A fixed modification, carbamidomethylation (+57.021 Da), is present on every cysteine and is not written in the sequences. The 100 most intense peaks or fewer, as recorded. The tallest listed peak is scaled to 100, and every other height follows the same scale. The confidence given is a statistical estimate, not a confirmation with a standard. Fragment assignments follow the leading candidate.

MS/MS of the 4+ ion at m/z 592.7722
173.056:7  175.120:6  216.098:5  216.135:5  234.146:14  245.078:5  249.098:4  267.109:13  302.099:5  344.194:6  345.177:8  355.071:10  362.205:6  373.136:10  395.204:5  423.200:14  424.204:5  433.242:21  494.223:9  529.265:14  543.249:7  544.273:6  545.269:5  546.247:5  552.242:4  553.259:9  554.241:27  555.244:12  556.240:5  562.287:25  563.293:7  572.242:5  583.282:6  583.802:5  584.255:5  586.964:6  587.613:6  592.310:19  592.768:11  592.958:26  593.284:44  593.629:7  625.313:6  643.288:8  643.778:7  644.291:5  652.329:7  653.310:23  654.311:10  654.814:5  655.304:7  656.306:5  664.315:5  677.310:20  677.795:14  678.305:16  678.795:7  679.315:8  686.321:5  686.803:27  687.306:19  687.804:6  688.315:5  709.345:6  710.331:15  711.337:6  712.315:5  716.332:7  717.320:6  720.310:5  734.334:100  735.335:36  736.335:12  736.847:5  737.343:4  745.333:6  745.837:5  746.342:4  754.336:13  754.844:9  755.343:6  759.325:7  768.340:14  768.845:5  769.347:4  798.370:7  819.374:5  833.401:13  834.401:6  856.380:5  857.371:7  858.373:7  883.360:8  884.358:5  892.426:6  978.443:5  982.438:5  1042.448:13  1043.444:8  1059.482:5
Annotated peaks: 234.15 is y2 +SK; 362.21 is y3 +Q; 433.24 is y4 +A; 562.29 is y5 +E; 677.31 is y6 +D; 734.33 is y7 +G; 833.40 is y8 +V; 267.11 is b2 +HQ(+0.98); 423.20 is b4 +GV; 554.24 is b5 +M; 653.31 is b6 +V; 710.33 is b7 +G; 857.37 is b8 +M(+15.99); 1042.45 is b10 +GQ; 643.29 is b12^2 +KD; 686.80 is b13^2 +S; 768.34 is b14^2 +Y; 712.32 is b20^3; 216.14 is y2-H2O; 344.19 is y3-H2O; 345.18 is y3-NH3; 544.27 is y5-H2O; 716.33 is y7-H2O; 655.30 is y12-NH3^2; 249.10 is b2-H2O; 978.44 is b10-CH4SO; 677.80 is b13-H2O^2; 759.33 is b14-H2O^2; 395.20 is a4; 625.31 is a6; 592.77 is precursor^4; 173.06 is internal GD; 216.10 is internal QS; 245.08 is internal DE; 302.10 is internal GDE; 373.14 is internal GDEA; 494.22 is internal KDSY; 424.20 is b4 13C; 555.24 is b5 13C; 563.29 is y5 13C; 654.31 is b6 13C; 687.31 is b13^2 13C; 687.80 is b13^2 13C2; 711.34 is b7 13C; 735.34 is y7 13C; 736.34 is y7 13C2; 737.34 is y7 13C3; 768.85 is b14^2 13C; 769.35 is b14^2 13C2; 834.40 is y8 13C; 858.37 is b8 13C; 1043.44 is b10 13C
Interpretation: HQ(+0.98)GVMVGM(+15.99)GQKDSYVGDEAQSK
Reliability: very likely, 95%
Mods: deamidation on Q2 and oxidation on M8
Mass error: +5.3 ppm
Matched intensity: 63%
Backbone bonds with an ion: 16 of 21
Precursor neutral mass: 2367.060 Da
Residues the ladder does not order: H1-Q2, G3-V4, G9-Q10, K11-D12, S21-K22

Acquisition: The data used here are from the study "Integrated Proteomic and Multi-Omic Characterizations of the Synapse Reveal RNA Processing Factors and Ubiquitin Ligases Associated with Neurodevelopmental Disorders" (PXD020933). Species in the dataset: Homo sapiens and Mus musculus. Digestion was done with trypsin. How were the spectra acquired? On Q Exactive, using HCD.